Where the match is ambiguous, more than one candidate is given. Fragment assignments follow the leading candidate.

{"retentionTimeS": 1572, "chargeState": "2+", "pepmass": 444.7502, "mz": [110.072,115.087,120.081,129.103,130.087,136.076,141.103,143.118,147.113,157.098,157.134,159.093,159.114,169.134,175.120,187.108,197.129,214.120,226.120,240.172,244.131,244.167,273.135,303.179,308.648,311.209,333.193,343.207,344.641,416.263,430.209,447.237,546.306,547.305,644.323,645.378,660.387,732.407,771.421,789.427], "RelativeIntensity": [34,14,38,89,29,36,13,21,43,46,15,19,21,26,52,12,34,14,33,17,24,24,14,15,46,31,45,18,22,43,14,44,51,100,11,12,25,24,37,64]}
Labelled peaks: 147.113 = y1 +K; 333.193 = y2 +W; 447.237 = y3 +N; 546.306 = y4 +V; 645.378 = y5 +V; 732.407 = y6 +S; 789.427 = y7 +G; 157.098 = b2 +VG; 244.131 = b3 +S; 130.087 = y1-NH3; 430.209 = y3-NH3; 771.421 = y7-H2O; 226.120 = b3-H2O; 129.103 = a2; 159.114 = SV-CO internal; 187.108 = SV internal; 214.120 = VN internal; 159.093 = immonium W
Suggested sequence: VGSVVNWK 0.99
Modified residues: none; Calculated mass: 887.4865 Da; Explained intensity: 49%; Bond coverage: 7 of 7; Observed mass: 887.486 Da; Stretches of unproven order: none

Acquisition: The protease used was trypsin. Fragmentation method: HCD.